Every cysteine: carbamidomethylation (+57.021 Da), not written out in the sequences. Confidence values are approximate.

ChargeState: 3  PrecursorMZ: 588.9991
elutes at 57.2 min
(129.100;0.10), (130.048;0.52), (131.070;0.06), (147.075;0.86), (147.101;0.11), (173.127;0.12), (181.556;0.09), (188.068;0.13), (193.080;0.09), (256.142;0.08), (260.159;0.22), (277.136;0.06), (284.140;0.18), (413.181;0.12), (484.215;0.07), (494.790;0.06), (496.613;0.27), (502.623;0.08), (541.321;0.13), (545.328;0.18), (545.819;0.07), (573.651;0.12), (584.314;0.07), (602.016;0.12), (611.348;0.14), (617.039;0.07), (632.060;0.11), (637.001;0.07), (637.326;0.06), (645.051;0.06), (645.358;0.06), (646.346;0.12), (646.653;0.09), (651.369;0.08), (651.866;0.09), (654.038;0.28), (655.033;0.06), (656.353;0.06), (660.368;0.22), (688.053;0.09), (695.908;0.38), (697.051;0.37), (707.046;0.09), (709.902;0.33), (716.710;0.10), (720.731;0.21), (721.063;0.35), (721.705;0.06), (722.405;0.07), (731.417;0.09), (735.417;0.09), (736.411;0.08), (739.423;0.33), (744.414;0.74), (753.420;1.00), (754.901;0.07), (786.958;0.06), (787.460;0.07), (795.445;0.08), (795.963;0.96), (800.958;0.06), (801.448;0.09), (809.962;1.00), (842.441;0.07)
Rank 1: HRQLSLPRFPSVSLQ
Reliability: firm, 99%
Elemental formula: C79H129N25O21; Calculated mass: 1763.9795 Da; Mass error: -2.3 ppm; Backbone bonds with an ion: 7 of 14; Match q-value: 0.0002; Protein: Proline-rich protein 4 (PRR4, Q16378); Location: 99-113; Residues whose order the peaks leave open: H1-R2, Q3-L6, P7-R8, F9-S11
Fragment ions: y(1)-17 at 130.048; y(1) at 147.075; y(2) at 260.159; b(2)-17 at 277.136; b(8)^2+ at 494.790; b(11)-18^2+ at 651.369; b(11)-17^2+ at 651.866; b(11)^2+ at 660.368; b(12)^2+ at 709.902; b(6) at 735.417; y(13)^2+ at 736.411; b(13)-18^2+ at 744.414; b(13)^2+ at 753.420; b(14)-18^2+ at 800.958; b(14)-17^2+ at 801.448; b(14)^2+ at 809.962

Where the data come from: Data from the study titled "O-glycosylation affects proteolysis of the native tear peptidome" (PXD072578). Sample from Homo sapiens. Sample details: material: tear fluid; extract: endogenous peptides (10 kDa filtrate). No protease digestion was performed before the peptides were measured. Tandem mass spectra were obtained on Orbitrap Eclipse by means of HCD fragmentation.